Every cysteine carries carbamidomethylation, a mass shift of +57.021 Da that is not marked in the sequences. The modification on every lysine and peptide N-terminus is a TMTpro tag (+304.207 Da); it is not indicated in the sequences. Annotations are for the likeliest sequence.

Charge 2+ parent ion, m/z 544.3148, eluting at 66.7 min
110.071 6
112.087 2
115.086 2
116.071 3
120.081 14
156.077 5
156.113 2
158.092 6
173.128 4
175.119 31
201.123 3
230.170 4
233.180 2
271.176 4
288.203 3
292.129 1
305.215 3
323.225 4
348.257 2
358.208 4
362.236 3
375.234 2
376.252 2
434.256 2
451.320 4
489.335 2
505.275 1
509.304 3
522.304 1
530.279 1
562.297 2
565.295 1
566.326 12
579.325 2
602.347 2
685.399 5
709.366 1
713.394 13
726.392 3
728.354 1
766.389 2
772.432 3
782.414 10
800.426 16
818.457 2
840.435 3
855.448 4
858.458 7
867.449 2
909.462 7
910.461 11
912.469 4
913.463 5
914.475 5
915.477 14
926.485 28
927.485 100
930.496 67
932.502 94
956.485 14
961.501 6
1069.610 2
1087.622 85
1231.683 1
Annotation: parent at 1087.622 | y1 at 175.119 | b5 at 800.426 | F immonium at 120.081 | b4 at 713.394 | b3 at 566.326 | b5-H2O at 782.414 | y1-NH3 at 158.092 | a4 at 685.399 | y2-NH3 at 271.176 | y3-NH3 at 358.208 | a5 at 772.432 | b2 at 509.304 | cleaved tag at 305.215 | y2 at 288.203 | y6 at 726.392 | b1 at 362.236 | y5 at 579.325 | R-NH3 immonium at 112.087 | y3 at 375.234 | y5-NH3 at 562.297 | y4-NH3 at 505.275 | y6-NH3 at 709.366 | y4 at 522.304
Best candidate: GFGFSLR (0.50) / GFGFSIR (0.50)
Leucine and isoleucine cannot be told apart here.
Neutral mass: 1086.615 Da

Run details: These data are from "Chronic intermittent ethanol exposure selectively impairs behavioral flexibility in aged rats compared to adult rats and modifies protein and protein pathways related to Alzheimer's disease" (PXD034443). The sample is from Rattus norvegicus. Experimental condition: material: hippocampus; time: young adult (8 weeks old at start); tmt mix: ethanol gavage and water gavage rats; fraction: 17. Digested with trypsin. The peptides were measured on Q Exactive HF.